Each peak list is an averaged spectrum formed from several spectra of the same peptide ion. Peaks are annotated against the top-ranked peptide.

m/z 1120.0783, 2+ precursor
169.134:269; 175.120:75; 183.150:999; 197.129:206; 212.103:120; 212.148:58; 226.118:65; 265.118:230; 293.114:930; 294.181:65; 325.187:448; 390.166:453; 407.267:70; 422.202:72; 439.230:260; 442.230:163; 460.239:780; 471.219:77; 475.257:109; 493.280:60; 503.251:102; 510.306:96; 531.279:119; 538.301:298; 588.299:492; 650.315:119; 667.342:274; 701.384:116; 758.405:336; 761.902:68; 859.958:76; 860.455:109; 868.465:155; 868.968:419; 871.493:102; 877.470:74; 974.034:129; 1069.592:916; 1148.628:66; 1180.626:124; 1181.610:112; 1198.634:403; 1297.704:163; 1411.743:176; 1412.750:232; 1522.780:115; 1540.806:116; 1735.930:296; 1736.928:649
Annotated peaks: PV-28 internal = 169.134, PV internal = 197.129, GAP internal = 226.118, a(2) = 265.118, b(2) = 293.114, PVQ internal = 325.187, b(3) = 390.166, PIPV internal = 407.267, y(4)-18 = 442.230, y(4) = 460.239, a(4) = 475.257, b(4) = 503.251, y(5) = 531.279, y(6) = 588.299, y(7) = 701.384, y(8) = 758.405, y(17)-18^2+ = 859.958, y(17)-18^2+ iso1 = 860.455, y(9) = 871.493, y(19)^2+ = 974.034, y(11) = 1069.592, y(12)-18 = 1180.626, y(12)-17 = 1181.610, y(12) = 1198.634, y(13) = 1297.704, y(15)-18 = 1522.780
Putative peptide: YEPIPVQN(+0.98)VEPTLGIGAPTDK (0.85); else YEPIPVQ(+0.98)NVEPTLGIGAPTDK (0.15)
PTMs: deamidation on N8
Formula: C101H159N23O34
Matched intensity: 60%
Cleavages seen: 12 of 20
From protein: tRNA hydroxylation protein P (trhP, P76403)
Position in protein: 218-238
Taxon: Escherichia coli
Residues whose order the peaks leave open: Y1-E2, P5-N8, P11-T12, P18-K21

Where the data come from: Sample organism: Escherichia coli. Ions fragmented via HCD.